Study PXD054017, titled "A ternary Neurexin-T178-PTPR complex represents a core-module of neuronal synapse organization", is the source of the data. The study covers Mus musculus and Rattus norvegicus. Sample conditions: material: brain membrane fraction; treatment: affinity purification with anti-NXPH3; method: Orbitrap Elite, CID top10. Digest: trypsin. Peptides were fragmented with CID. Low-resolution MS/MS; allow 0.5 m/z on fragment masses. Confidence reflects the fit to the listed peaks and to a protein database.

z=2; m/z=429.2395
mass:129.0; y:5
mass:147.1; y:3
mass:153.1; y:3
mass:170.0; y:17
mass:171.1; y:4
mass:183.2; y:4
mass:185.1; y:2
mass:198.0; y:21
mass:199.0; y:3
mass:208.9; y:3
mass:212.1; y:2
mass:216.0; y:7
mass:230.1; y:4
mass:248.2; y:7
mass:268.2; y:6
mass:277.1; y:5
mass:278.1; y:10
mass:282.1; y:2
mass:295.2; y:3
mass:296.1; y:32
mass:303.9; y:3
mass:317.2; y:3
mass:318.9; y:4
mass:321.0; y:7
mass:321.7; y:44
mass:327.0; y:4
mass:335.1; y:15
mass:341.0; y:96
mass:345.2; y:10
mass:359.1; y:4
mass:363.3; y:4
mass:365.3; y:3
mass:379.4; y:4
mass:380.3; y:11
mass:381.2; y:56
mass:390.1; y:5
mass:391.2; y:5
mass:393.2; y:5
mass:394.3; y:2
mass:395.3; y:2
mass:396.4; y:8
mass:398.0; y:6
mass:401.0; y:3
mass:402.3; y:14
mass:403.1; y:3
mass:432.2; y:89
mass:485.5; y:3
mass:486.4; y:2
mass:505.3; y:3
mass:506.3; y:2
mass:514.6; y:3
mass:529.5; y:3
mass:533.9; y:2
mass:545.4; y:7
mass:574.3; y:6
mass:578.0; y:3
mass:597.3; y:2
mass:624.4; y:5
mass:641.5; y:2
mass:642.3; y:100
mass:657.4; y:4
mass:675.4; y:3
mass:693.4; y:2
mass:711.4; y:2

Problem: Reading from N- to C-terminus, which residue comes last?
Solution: Lysine, i.e. K.

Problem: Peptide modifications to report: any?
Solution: No reportable modification.

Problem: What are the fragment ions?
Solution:
  147.1 y1
  198.0 b2-18
  216.0 b2
  230.1 y2-18
  248.2 y2
  295.2 b3-18
  296.1 b3-17
  321.7 y6(2+)
  335.1 y3
  432.2 y4
  505.3 b5-18
  545.4 y5
  624.4 y6-18
  642.3 y6
  693.4 b7-18

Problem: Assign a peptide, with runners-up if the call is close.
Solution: QSPLPSTK
Chance of being right: 0.99

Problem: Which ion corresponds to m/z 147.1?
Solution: m/z 147.1 is due to y1, that is, the last residue (K), charge 1+.

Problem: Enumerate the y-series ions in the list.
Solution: y1, y2, y3, y4, y5 and y6.

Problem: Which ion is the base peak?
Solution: m/z 642.3 = y6; the last 6 residues (PLPSTK), charge 1+.

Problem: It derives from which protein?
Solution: Neurexophilin-3 (Nxph3, Q91VX5, Mus musculus), residues 88 to 95 (not unique: other genes encoding it, 1).